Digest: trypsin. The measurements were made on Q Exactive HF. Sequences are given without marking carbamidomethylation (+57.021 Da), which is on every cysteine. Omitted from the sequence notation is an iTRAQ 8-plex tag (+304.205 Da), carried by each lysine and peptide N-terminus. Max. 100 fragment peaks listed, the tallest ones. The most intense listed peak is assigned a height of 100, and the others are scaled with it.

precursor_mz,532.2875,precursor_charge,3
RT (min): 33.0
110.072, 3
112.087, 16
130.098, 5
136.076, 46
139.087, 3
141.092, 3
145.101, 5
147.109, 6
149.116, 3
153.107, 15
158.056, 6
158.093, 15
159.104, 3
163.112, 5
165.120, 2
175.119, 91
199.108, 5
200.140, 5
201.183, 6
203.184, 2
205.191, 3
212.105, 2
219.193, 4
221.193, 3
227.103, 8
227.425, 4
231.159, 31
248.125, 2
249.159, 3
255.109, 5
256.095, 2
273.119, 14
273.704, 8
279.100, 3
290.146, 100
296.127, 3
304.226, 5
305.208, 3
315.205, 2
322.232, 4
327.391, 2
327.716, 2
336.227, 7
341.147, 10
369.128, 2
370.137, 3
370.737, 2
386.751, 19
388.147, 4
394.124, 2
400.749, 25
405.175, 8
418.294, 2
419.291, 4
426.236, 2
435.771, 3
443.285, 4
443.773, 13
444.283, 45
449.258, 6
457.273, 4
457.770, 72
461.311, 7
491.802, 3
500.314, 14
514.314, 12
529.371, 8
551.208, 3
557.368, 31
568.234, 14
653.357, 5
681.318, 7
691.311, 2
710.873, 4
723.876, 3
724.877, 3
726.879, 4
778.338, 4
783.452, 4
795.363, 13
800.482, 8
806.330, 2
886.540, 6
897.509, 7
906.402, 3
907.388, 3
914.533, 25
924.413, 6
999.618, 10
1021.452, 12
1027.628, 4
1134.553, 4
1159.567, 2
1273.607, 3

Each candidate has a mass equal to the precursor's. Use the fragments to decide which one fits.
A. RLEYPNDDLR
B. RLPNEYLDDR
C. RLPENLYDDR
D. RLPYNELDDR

Result: C, RLPENLYDDR.

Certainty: 99%
Annotation: y2 at 290.146; y1 at 175.119; b5^2 at 457.770; imm. Y at 136.076; b1^2 at 231.159; b2-NH3 at 557.368; b5 at 914.533; b4^2 at 400.749; imm. R-NH3 at 112.087; y1-NH3 at 158.093; y4 at 568.234; y2-NH3 at 273.119; y6 at 795.363; b6^2 at 514.314; y8 at 1021.452; internal-PEN at 341.147; a6 at 999.618; internal-PE at 227.103; b4 at 800.482; y3 at 405.175; b5-NH3 at 897.509; y5 at 681.318; b1 at 461.311; b3^2 at 336.227; b5-NH3^2 at 449.258; a5 at 886.540; y7 at 924.413; b8^2 at 653.357; internal-PE-CO at 199.108; b4-NH3 at 783.452; y6-NH3 at 778.338; y3-NH3 at 388.147; y9 at 1134.553; b6 at 1027.628; b9^2 at 710.873; y7-NH3 at 907.388; y4-NH3 at 551.208; y7-H2O at 906.402; b3-NH3^2 at 327.716; internal-YDD at 394.124